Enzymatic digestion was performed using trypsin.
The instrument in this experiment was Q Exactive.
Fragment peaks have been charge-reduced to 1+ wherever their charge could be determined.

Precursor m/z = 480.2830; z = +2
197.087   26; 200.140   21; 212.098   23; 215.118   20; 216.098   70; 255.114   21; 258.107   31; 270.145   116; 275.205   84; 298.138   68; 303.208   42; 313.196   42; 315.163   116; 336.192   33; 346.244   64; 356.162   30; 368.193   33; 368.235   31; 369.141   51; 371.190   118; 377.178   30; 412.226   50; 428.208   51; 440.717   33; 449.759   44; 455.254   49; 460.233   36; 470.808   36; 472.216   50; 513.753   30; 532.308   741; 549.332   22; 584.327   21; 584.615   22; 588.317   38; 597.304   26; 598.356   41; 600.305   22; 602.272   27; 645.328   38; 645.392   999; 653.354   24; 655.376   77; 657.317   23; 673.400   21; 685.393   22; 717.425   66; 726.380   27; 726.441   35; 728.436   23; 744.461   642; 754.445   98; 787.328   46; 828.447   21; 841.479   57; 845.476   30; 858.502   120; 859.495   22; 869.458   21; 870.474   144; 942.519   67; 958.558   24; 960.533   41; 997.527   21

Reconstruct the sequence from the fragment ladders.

Precursor m/z = 480.2830, charge = 2+, neutral mass = 958.551 Da.

Stepping through the y ions from the C-terminus, beginning from water plus a proton (19.018):
y2 275.205: +256.187 = tentatively K + K
y3 346.244: +71.039 = A
y ion 532.308: +186.064 = possibly W, or A + D, or E + G (order not shown)
y ion 645.392: +113.084 = L/I
y ion 744.461: +99.069 = V
y ion 858.502: +114.041 = N
Last y ion to MH+: 101.06 = T

b series, N-terminal residue first, counted from a proton (1.007):
b2 216.098: +215.091 = possibly N + T, or Q + S (order not shown)
b3 315.163: +99.065 = V

These steps get as far as TNVL(186.064 Da)A(256.187 Da), leaving the gaps open. I and L are not distinguished.

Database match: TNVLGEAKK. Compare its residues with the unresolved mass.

- GE: calculated 186.064, observed 186.064
- KK: calculated 256.190, observed 256.187
Calculated mass 958.545 Da; observed 958.551 Da.

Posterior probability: 0.99
Peak assignments: 200.140: AK internal, 216.098: b(2), 258.107: GEA internal, 275.205: y(2), 298.138: b(3)-NH3, 315.163: b(3), 346.244: y(3), 371.190: LGEA internal, 532.308: y(5), 645.392: y(6), 726.441: y(7)-H2O, 744.461: y(7), 841.479: y(8)-NH3, 858.502: y(8)